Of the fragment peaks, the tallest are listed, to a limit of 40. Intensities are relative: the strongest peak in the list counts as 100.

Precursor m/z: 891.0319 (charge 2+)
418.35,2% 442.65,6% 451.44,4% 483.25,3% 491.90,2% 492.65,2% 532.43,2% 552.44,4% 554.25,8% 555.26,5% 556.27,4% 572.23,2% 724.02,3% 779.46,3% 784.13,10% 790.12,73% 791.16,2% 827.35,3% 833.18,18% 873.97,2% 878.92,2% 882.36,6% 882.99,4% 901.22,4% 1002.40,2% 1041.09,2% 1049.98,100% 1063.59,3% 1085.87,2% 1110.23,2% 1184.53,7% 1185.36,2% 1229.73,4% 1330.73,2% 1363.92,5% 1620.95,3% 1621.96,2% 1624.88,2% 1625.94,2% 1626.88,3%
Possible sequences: {"(tmtpro)-INWGNLNITK(tmtpro)": 0.80}
Peak identities:
418.35,2%[b1] 442.65,6%[?] 451.44,4%[y1] 483.25,3%[?] 491.90,2%[?] 492.65,2%[?] 532.43,2%[b2] 552.44,4%[y2] 554.25,8%[?] 555.26,5%[?] 556.27,4%[?] 572.23,2%[?] 724.02,3%[?] 779.46,3%[y4] 784.13,10%[?] 790.12,73%[?] 791.16,2%[?] 827.35,3%[?] 833.18,18%[?] 873.97,2%[?] 878.92,2%[?] 882.36,6%[?] 882.99,4%[?] 901.22,4%[?] 1002.40,2%[b6] 1041.09,2%[?] 1049.98,100%[?] 1063.59,3%[y7] 1085.87,2%[?] 1110.23,2%[?] 1184.53,7%[?] 1185.36,2%[?] 1229.73,4%[b8] 1330.73,2%[b9] 1363.92,5%[y9] 1620.95,3%[?] 1621.96,2%[?] 1624.88,2%[?] 1625.94,2%[?] 1626.88,3%[?]

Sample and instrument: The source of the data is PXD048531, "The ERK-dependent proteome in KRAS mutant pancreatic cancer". Sample species: Homo sapiens. Urea lysis, reduction/alkylation, LysC/trypsin digestion, TMTpro 16-plex labelling, high-pH RP fractionation (24 proteome fractions; Fe-NTA then TiO2 phosphoenrichment), nanoLC C18 120 min on Orbitrap Fusion Lumos, SPS-MS3 for proteome, HCD MS2 for phosphoproteome. Conditions of this sample: material: cultured cells; health: pancreatic ductal adenocarcinoma (KRAS mutant); extract: total peptides (global proteome); multiplexed conditions: SCH772984 1 uM vs vehicle (DMSO), 1 h and 24 h; fraction: 8. Peptides were generated by digestion with trypsin. Run on Orbitrap Fusion Lumos, fragmented with CID. The fragment scans are low resolution (about ±0.5 m/z).